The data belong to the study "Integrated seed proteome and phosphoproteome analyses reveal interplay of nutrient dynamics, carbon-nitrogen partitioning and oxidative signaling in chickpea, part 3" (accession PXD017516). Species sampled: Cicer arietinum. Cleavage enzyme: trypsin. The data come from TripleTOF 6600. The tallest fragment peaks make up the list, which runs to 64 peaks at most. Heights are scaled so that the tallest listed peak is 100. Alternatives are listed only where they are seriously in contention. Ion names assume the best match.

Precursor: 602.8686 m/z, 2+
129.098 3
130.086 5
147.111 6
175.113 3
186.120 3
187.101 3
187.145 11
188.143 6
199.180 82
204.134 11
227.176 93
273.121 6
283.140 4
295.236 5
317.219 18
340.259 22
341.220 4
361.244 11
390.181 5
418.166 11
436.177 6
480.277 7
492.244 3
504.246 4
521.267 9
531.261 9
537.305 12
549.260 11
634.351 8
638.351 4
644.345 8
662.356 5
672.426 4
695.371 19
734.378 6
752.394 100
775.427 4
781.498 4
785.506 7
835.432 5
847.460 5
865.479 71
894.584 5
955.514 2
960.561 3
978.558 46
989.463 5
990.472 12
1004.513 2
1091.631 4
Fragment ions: y1 147.111; y2 204.134; y3 317.219; y4 480.277; y5 537.305; y6 638.351; y7 695.371; y8 752.394; y9 865.479; y10 978.558; y11 1091.631; b2 227.176; b3 340.259; y1-NH3 130.086; y8-H2O 734.378; y9-H2O 847.460; y10-H2O 960.561; a2 199.180; internal-GGTG 273.121; internal-IIGG 341.220
Rank 1: ILIIGGTGYIGK [high, 95%]
Modifications: none | Matched intensity: 75% | Bonds covered: 11 of 11 | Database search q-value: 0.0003 | Neutral mass: 1203.723 Da